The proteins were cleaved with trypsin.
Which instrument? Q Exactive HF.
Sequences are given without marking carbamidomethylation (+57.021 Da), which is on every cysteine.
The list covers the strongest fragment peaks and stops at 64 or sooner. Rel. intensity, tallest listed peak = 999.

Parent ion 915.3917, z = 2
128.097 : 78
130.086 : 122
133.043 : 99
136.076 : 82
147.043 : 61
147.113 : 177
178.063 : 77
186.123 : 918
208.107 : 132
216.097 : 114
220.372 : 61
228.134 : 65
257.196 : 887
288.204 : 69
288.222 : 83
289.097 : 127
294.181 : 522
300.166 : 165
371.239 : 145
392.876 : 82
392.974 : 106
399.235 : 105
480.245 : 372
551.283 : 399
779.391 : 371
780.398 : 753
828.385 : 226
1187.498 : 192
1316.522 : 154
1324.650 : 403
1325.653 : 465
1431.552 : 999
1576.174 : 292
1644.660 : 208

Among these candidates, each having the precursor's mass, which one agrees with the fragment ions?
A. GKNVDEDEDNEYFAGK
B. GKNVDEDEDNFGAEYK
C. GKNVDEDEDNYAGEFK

C (GKNVDEDEDNYAGEFK). The number of matched b and y ions is 9 for A, 9 for B and 11 for C.

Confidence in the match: 0.99
Annotation:
130.086  y1-NH3
136.076  immonium Y
147.113  y1
186.123  b2
294.181  y2
300.166  b3
371.239  a4
399.235  b4
480.245  y4
551.283  y5
828.385  y7
1316.522  y11
1431.552  y12
1644.660  y14